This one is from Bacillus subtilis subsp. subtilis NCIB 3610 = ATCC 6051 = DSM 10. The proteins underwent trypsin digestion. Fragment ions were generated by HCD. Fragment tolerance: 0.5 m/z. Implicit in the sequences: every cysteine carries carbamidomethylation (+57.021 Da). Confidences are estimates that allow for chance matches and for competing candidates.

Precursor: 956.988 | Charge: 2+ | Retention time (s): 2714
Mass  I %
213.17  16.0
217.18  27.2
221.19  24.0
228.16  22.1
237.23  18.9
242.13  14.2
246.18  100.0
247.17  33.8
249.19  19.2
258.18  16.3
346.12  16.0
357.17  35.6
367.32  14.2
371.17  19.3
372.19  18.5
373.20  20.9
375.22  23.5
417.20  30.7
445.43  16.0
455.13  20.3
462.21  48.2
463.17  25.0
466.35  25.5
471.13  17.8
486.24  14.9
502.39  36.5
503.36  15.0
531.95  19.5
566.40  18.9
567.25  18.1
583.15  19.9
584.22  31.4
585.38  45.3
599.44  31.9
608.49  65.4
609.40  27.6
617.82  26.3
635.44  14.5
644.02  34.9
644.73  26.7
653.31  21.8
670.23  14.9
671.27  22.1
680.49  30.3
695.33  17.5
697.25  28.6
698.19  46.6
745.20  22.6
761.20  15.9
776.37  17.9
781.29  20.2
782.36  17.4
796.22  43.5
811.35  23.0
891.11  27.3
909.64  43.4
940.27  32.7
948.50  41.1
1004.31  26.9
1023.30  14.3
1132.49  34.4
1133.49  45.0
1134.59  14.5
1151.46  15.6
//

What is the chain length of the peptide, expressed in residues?
The peptide has 16 residues.

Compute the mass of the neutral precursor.
The calculation (m/z − 1.00728) × 2 returns 1911.961 Da.

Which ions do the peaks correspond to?
* 246.18 = y2 +VK
* 375.22 = y3 +E
* 462.21 = y4 +S
* 680.49 = y6 +AF
* 781.29 = y7 +T
* 1023.30 = y9 +LE
* 698.19 = y12^2 +EEN
* 249.19 = b2 +TF
* 776.37 = b6
* 502.39 = b8^2 +NL
* 1132.49 = b9 +E
* 228.16 = y2-H2O
* 221.19 = a2

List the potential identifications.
{"TFLREENLETAFSEVK": 0.99}